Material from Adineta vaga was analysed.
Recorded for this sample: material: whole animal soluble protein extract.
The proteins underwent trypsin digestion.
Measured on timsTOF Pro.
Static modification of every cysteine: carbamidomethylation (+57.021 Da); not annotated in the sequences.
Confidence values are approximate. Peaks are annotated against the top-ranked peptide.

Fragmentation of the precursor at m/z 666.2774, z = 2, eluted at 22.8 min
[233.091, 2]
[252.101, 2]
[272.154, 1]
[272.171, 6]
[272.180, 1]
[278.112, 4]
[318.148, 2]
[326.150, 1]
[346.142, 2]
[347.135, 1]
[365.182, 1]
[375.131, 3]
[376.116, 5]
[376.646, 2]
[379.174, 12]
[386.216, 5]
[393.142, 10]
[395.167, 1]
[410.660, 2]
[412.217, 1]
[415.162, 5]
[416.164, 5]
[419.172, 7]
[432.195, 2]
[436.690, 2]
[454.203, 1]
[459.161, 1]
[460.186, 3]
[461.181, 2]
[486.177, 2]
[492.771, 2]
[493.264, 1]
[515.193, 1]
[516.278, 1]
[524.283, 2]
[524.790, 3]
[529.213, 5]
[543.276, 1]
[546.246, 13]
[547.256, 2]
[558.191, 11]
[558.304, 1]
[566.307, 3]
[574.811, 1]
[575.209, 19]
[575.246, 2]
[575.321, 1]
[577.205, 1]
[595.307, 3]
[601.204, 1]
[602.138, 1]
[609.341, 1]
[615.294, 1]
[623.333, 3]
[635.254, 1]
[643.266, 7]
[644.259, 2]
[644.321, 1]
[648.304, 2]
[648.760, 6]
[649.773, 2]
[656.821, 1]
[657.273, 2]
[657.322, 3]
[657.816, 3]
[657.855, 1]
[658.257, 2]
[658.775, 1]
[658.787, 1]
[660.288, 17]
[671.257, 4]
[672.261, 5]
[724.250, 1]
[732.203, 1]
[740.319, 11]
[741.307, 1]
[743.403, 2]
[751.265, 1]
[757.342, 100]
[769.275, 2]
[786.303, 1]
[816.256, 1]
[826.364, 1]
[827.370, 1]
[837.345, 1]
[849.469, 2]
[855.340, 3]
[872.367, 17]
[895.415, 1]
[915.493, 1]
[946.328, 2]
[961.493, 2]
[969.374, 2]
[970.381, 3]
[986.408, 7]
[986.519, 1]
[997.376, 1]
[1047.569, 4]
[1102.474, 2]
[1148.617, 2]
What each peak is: 272.171 -> y2 +PR, 386.216 -> y3 +N, 546.246 -> y4 +C, 660.288 -> y5 +N, 757.342 -> y6 +P, 379.174 -> y6++, 872.367 -> y7 +D, 436.690 -> y7++, 986.408 -> y8 +N, 575.246 -> y9++ +Y, 346.142 -> b3 +[Gln->pyro-Glu]-QAY, 460.186 -> b4 +N, 575.209 -> b5 +D, 672.261 -> b6 +P, 786.303 -> b7 +N, 946.328 -> b8 +C, 529.213 -> y4-NH3, 643.266 -> y5-NH3, 740.319 -> y6-NH3, 855.340 -> y7-NH3, 969.374 -> y8-NH3, 769.275 -> b7-NH3, 318.148 -> a3, 657.273 -> prec-H2O++, 278.112 -> int(YN), 393.142 -> int(YND), 486.177 -> int(PNCN)
Best hit: [Gln->pyro-Glu]-QAYNDPNCNPR (0.99)
Mods: cyclisation to pyroglutamate on the N-terminus
Formula: C54H78N18O20S
Residues whose order the peaks leave open: Q1-A2, P10-R11